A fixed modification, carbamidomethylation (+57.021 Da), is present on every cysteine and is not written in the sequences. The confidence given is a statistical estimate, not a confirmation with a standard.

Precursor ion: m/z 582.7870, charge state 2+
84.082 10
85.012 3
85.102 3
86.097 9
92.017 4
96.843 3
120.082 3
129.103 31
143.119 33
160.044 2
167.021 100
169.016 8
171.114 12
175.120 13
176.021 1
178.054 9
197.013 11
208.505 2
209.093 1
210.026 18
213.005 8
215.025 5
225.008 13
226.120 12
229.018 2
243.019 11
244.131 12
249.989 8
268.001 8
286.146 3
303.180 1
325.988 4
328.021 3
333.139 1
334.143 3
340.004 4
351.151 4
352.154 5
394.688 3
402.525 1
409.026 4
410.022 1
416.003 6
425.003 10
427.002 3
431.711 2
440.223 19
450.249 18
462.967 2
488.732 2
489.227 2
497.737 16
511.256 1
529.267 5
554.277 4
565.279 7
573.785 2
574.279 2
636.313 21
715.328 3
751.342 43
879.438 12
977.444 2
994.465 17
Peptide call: GLDKDADFQR, 99%
Mods: none
Mass error: +2.0 ppm
Explained intensity: 47%
Cleavages seen: 9 of 9
Order not fixed by the main ion series: none
Matched peaks:
K-NH3 immonium: 84.082
L/I immonium: 86.097
F immonium: 120.082
a2: 143.119
b2: 171.114
y1: 175.120
internal DK: 244.131
b3: 286.146
y2: 303.180
internal ADF: 334.143
y7-NH3++: 431.711
y7++: 440.223
y3: 450.249
y8-H2O++: 488.732
y8-NH3++: 489.227
y8++: 497.737
b5-H2O: 511.256
b5: 529.267
y9++: 554.277
y4: 565.279
parent-H2O++: 573.785
parent-NH3++: 574.279
y5: 636.313
b7: 715.328
y6: 751.342
y7: 879.438
y8-NH3: 977.444
y8: 994.465

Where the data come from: The digestion used trypsin. Acquisition was done on Q Exactive.